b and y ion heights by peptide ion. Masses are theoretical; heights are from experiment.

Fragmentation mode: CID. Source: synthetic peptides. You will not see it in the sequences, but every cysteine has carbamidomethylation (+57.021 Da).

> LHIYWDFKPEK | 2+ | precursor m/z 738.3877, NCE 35
251.1503;61 b2
276.1554;3 y2
324.6894;2 y5^2+
357.1921;1 b5^2+
364.2343;72 b3
373.2082;42 y3
382.2029;1 y6^2+
475.2425;1 y7^2+
488.2398;1 b7^2+
501.3031;12 y4
527.2977;18 b4
552.2873;2 b8^2+
556.7742;2 y8^2+
600.8137;5 b9^2+
613.3162;6 y9^2+
648.3715;52 y5
665.3350;12 b10^2+
681.8457;43 y10^2+
713.3770;18 b5
763.3985;20 y6
828.4039;41 b6
949.4778;40 y7
975.4723;21 b7
1103.5673;43 b8
1112.5411;100 y8
1200.6200;1 b9
1225.6252;95 y9
1329.6626;6 b10

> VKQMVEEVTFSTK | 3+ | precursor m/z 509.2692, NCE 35
147.1128;1 y1
228.1707;5 b2
241.6341;2 y4^2+
244.1385;2 b4^2+
248.1605;3 y2
292.1579;10 y5^2+
293.6727;6 b5^2+
335.1925;19 y3
341.6921;12 y6^2+
356.2292;2 b3
358.1940;18 b6^2+
406.2134;8 y7^2+
422.7153;22 b7^2+
470.7347;13 y8^2+
472.2495;43 b8^2+
482.2609;42 y4
487.2697;19 b4
520.2689;5 y9^2+
522.7733;16 b9^2+
583.3086;100 y5
585.7892;6 y10^2+
586.3381;23 b5
596.3076;3 b10^2+
639.8235;3 b11^2+
649.8185;17 y11^2+
682.3770;32 y6
690.3474;3 b12^2+
713.8660;15 y12^2+
715.3807;12 b6
811.4196;26 y7
844.4233;19 b7
940.4622;10 y8
943.4918;7 b8
1039.5306;1 y9
1044.5394;1 b9

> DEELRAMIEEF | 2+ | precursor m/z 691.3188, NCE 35
245.0768;4 b2
295.1288;8 y2
322.1559;1 b5^2+
374.1194;4 b3
423.1947;1 b7^2+
424.1714;16 y3
448.2207;2 y7^2+
487.2035;5 b4
537.2555;14 y4
544.2581;21 b9^2+
569.2841;3 y9^2+
608.7794;100 b10^2+
633.8054;10 y10^2+
643.3046;17 b5
668.2960;12 y5
714.3417;8 b6
739.3331;7 y6
845.3822;39 b7
895.4342;7 y7
958.4662;69 b8
1008.5182;4 y8
1087.5088;31 b9
1137.5609;2 y9
1216.5514;15 b10
1266.6035;1 y10

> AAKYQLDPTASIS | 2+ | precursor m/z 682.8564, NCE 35
219.1339;4 y2
271.1765;3 b3
306.1660;5 y3
338.1949;1 b6^2+
377.2031;3 y4
434.2398;7 b4
444.2347;1 b8^2+
478.2508;2 y5
494.7585;1 b9^2+
530.2771;8 b10^2+
562.2984;17 b5
573.7931;32 b11^2+
575.3035;84 y6
611.8193;3 y11^2+
630.3351;74 b12^2+
647.3379;3 y12^2+
675.3824;22 b6
690.3304;6 y7
790.4094;100 b7
803.4146;16 y8
887.4622;1 b8
931.4731;7 y9
988.5098;9 b9
1059.5470;32 b10
1094.5364;15 y10
1146.5790;32 b11
1222.6313;1 y11
1259.6631;1 b12

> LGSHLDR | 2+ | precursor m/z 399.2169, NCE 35
171.1128;10 b2
175.1190;33 y1
198.1055;1 b4^2+
258.1448;6 b3
270.6481;70 y4^2+
290.1459;21 y2
312.1610;1 b6^2+
314.1641;93 y5^2+
342.6748;100 y6^2+
395.2037;1 b4
403.2299;12 y3
508.2878;10 b5
540.2889;23 y4
623.3148;28 b6
627.3209;21 y5
684.3423;25 y6

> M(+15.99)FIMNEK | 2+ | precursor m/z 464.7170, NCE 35
147.1128;2 y1
261.1230;1 y4^2+
276.1554;5 y2
295.1111;40 b2
317.6651;4 y5^2+
390.1983;20 y3
391.1993;3 y6^2+
408.1952;51 b3
521.2388;99 y4
539.2357;5 b4
634.3229;100 y5
653.2786;3 b5
781.3913;12 y6
782.3212;7 b6

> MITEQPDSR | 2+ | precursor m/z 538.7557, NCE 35
175.1190;1 y1
245.1318;21 b2
262.1510;13 y2
301.6483;1 y5^2+
346.1795;8 b3
366.1696;1 y6^2+
377.1779;1 y3
416.6934;20 y7^2+
473.2354;4 y8^2+
474.2307;52 y4
475.2221;22 b4
602.2892;27 y5
603.2807;35 b5
700.3334;1 b6
731.3318;17 y6
815.3604;13 b7
832.3795;100 y7
945.4636;3 y8

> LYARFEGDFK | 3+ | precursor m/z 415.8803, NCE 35
147.1128;1 y1
205.1077;1 y3^2+
233.6185;1 y4^2+
252.6501;1 b4^2+
277.1547;14 b2
294.1812;27 y2
298.1397;1 y5^2+
326.1843;1 b5^2+
348.1918;1 b3
371.6740;1 y6^2+
390.7056;3 b6^2+
409.2082;1 y3
449.7245;3 y7^2+
466.2296;2 y4
476.7298;19 b8^2+
485.2431;100 y8^2+
504.2929;1 b4
566.7747;35 y9^2+
595.2722;1 y5
651.3613;1 b5
742.3406;1 y6
780.4039;1 b6
837.4254;1 b7
952.4523;1 b8

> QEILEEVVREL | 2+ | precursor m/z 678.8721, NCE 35
258.1085;9 b2
261.1445;6 y2
308.1949;1 y5^2+
371.1925;16 b3
417.2456;82 y3
437.2375;1 y7^2+
484.2766;14 b4
493.7795;3 y8^2+
516.3140;54 y4
548.8035;25 b9^2+
550.3215;5 y9^2+
613.3192;100 b5
613.3248;100 b10^2+
615.3824;33 y5
742.3618;9 b6
744.4250;44 y6
841.4302;14 b7
873.4677;44 y7
940.4986;20 b8
986.5517;33 y8
1096.5997;24 b9
1099.6357;19 y9
1225.6423;2 b10
1228.6783;1 y10

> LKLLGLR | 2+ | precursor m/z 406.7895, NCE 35
175.1190;2 y1
229.6579;1 y4^2+
242.1863;23 b2
263.1916;1 b5^2+
286.2000;1 y5^2+
288.2030;1 y2
345.2245;14 y3
350.2474;16 y6^2+
355.2704;11 b3
458.3085;22 y4
468.3544;5 b4
525.3759;1 b5
571.3926;100 y5
638.4600;2 b6
699.4875;1 y6

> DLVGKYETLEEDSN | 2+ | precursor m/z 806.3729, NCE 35
229.1183;2 b2
328.1867;8 b3
335.1198;7 y3
385.2082;2 b4
403.2082;1 b7^2+
453.7320;1 b8^2+
464.1623;17 y4
510.2740;1 b9^2+
513.3031;7 b5
593.2050;50 y5
614.2724;1 y10^2+
639.3167;4 b11^2+
642.7831;4 y11^2+
676.3665;12 b6
692.3174;28 y12^2+
696.8301;8 b12^2+
706.2890;23 y6
740.3461;69 b13^2+
748.8594;3 y13^2+
805.4091;1 b7
807.3367;1 y7
906.4567;25 b8
936.3793;9 y8
1019.5408;100 b9
1099.4426;11 y9
1148.5834;61 b10
1227.5376;3 y10
1277.6260;28 b11
1284.5590;33 y11
1383.6274;2 y12
1392.6530;16 b12
1479.6849;6 b13

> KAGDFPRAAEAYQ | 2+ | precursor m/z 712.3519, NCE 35
200.1394;1 b2
257.1608;1 b3
310.1397;12 y2
372.1878;42 b4
381.1768;2 y3
386.7086;1 b7^2+
422.2272;1 b8^2+
453.2274;1 y8^2+
457.7458;2 b9^2+
510.2195;2 y4
519.2562;13 b5
522.2671;13 b10^2+
526.7616;1 y9^2+
557.7856;21 b11^2+
581.2566;3 y5
584.2751;4 y10^2+
612.7858;2 y11^2+
616.3090;8 b6
639.3173;100 b12^2+
648.3044;21 y12^2+
652.2937;2 y6
772.4100;4 b7
808.3948;5 y7
843.4471;4 b8
905.4476;50 y8
914.4843;10 b9
1043.5269;16 b10
1052.5160;100 y9
1114.5640;29 b11
1167.5430;4 y10
1224.5643;29 y11
1277.6273;39 b12
1295.6014;33 y12